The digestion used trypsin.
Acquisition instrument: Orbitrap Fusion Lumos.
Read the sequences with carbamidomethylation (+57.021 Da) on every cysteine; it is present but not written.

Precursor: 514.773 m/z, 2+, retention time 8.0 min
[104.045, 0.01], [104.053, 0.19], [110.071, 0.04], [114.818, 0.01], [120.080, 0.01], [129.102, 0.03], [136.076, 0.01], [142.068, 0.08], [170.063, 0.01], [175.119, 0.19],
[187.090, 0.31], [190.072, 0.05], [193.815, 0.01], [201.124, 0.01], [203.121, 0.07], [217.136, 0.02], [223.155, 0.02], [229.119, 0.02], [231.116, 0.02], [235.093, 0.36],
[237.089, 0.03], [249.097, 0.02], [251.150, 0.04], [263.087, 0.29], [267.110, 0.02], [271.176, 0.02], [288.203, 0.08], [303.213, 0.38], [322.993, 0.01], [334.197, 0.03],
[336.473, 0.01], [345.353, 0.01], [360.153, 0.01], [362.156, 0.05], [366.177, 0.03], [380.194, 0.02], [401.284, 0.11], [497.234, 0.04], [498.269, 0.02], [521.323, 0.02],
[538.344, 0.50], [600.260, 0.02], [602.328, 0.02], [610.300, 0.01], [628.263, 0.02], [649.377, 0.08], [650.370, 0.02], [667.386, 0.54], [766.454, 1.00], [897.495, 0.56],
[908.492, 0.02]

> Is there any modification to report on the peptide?
Nope.

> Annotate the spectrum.
175.12: y1 +R, 288.20: y2 +L, 401.28: y3 +L, 538.34: y4 +H, 667.39: y5 +E, 334.20: y5++, 766.45: y6 +V, 897.50: y7 +M, 263.09: b2 +MM, 362.16: b3 +V, 628.26: b5 +EH, 271.18: y2-NH3, 521.32: y4-NH3, 649.38: y5-H2O, 235.09: a2, 600.26: a5, 201.12: int. VE-CO, 203.12: int. MV-CO, 223.16: int. HL-CO, 229.12: int. VE, 231.12: int. MV, 249.10: int. EH-H2O, 251.15: int. HL, 267.11: int. EH, 366.18: int. VEH, 380.19: int. EHL, 104.05: imm M, 110.07: imm H

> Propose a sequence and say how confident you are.
  MMVEHLLR, 99%

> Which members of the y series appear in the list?
y1, y2, y3, y4, y5, y6 and y7.